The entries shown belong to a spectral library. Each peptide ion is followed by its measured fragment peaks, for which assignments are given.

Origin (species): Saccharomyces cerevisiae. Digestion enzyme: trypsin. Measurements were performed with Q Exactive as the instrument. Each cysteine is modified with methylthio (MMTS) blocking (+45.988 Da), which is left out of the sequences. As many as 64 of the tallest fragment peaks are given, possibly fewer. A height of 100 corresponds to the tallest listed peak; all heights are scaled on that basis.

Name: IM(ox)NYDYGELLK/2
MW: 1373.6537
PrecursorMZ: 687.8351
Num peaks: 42
101.071 5
102.055 14 E immonium
104.053 5 M immonium
120.081 7
129.102 45 y1-H2O
130.086 20 y1-NH3
136.075 60 Y immonium
147.113 27 y1
158.965 5
160.079 6
173.128 100
176.406 4
180.101 72
187.143 26
197.127 6 b2-CH4SO
199.107 5
200.082 8
201.122 30
205.098 6
213.084 5
215.138 14
227.101 5
237.123 5
240.134 5
243.134 9
244.099 7
244.164 19
260.196 20 y2
261.126 17 b2
375.168 8 b3
423.257 7
441.196 8
559.339 14 y5
662.306 18
722.401 14 y6
806.407 6
837.428 18 y7
862.421 20
933.455 17
1000.491 7 y8
1114.542 35 y9
1115.527 7
ID confidence: 99%

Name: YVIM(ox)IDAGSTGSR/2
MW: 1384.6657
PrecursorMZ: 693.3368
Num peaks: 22
107.966 18
110.071 14
120.081 13
129.102 48
136.075 100 Y immonium
158.964 81
180.101 19
235.143 100 a2
261.126 21 internal-IM(ox)
263.138 65 b2
376.223 15 b3
443.264 18
631.319 21
635.311 24 y7
730.388 15
747.398 54
750.330 57 y8
843.469 41
863.414 70 y9
1010.439 14 y10
1123.559 55 y11
1124.544 20 b11
ID confidence: 99%